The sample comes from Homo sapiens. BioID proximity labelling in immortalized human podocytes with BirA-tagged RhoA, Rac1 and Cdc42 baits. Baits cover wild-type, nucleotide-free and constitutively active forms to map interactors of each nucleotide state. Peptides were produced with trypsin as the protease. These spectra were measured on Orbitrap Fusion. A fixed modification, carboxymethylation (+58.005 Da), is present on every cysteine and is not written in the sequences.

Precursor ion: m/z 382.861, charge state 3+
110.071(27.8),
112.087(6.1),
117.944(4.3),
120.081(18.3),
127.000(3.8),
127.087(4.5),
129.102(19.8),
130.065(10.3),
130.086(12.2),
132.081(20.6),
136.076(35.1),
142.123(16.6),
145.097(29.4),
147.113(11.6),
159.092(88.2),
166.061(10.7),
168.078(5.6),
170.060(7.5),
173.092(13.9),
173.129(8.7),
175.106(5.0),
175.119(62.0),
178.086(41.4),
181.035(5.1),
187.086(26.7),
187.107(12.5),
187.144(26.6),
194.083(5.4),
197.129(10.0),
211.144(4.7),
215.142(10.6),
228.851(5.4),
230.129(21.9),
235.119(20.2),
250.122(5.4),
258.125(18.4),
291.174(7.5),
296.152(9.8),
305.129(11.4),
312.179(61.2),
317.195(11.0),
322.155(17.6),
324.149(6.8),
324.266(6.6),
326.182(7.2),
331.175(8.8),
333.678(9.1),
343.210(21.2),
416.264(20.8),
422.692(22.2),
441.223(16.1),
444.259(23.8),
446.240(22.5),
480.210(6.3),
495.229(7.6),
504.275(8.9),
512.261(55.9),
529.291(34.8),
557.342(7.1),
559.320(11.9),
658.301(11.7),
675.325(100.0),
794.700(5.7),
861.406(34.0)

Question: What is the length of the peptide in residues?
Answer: Residue count: 9.

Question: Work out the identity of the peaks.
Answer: 175.119 [y1] | 312.179 [y2] | 441.223 [y3] | 512.261 [y4] | 675.325 [y5] | 861.406 [y6] | 215.142 [b2] | 658.301 [y5-NH3] | 422.692 [y6-NH3(2+)] | 197.129 [b2-H2O] | 187.144 [a2] | 145.097 [int TA-CO] | 173.092 [int TA] | 230.129 [int AW-CO] | 258.125 [int AW] | 110.071 [imm(H)] | 112.087 [imm(R-NH3)] | 136.076 [imm(Y)] | 159.092 [imm(W)]

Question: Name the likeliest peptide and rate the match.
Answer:
1. ITAWYAEHR, 99%

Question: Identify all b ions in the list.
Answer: b2.